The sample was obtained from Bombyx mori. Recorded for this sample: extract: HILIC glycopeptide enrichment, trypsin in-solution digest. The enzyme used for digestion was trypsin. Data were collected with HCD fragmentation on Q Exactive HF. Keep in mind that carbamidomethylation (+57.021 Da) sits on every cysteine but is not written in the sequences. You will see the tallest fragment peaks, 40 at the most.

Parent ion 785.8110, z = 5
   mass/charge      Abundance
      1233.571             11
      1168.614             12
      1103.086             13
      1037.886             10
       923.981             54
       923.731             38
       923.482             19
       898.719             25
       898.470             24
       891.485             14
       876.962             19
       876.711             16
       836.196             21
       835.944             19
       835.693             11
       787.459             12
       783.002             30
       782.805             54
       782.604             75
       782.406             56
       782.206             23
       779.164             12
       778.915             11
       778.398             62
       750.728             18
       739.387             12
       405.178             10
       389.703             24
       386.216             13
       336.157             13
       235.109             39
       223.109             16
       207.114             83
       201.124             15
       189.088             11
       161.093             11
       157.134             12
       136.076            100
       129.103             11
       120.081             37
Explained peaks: 120.081 (immonium F), 136.076 (immonium Y), 161.093 (int(TS-CO)), 189.088 (int(TS)), 201.124 (int(LS)), 207.114 (a2), 235.109 (b2), 336.157 (b3), 386.216 (y3), 389.703 (y7^2), 405.178 (b4-H2O), 778.398 (y7), 782.206 (parent-H2O^5), 782.406 (parent-H2O^5+i), 782.604 (parent-H2O^5+2i), 782.805 (parent-H2O^5+3i), 891.485 (y8), 1037.886 (y28^3), 1103.086 (y20^2)
Possible identities:
* AYTSYDIACLQHLALSGELGVVHFQFILPTGHPNR	60%
Neutral mass: 3924.019 Da